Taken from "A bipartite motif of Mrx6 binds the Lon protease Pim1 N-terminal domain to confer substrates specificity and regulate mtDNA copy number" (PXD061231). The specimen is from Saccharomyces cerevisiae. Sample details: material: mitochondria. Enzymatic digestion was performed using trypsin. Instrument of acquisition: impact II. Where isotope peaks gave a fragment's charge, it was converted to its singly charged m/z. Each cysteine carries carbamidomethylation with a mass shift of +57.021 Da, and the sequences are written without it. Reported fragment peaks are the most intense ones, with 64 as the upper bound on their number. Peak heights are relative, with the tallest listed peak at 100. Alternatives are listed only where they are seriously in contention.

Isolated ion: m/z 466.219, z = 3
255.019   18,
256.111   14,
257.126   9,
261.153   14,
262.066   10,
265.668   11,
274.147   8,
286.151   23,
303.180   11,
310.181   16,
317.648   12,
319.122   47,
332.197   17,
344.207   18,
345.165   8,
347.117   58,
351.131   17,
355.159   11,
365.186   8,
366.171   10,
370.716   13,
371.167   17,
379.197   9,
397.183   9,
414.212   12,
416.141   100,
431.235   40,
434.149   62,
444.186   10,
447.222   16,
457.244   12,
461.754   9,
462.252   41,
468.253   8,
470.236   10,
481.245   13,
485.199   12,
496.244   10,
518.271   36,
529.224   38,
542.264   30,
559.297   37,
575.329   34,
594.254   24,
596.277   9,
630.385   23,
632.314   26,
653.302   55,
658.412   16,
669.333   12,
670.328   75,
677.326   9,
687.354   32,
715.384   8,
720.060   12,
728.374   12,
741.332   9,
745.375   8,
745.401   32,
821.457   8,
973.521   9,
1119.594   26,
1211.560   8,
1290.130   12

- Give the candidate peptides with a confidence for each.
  {"CWSIYQQQQR": "99%"}

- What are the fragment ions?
  b3-18 416.141; y5-17 670.328; b3 434.149; b2 347.117; a2 319.122; y3 431.235; b4-18 529.224; y4 559.297; y5 687.354; y4-17 542.264; y2-17 286.151; y3-17 414.212; y2 303.180; internal QQ 257.126

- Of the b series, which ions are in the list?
  b2 and b3.

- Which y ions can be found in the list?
  y2, y3, y4 and y5.

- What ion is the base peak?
  Assignment for m/z 416.141: b3-18, i.e. the first 3 residues (CWS), charge 1+ after loss of water.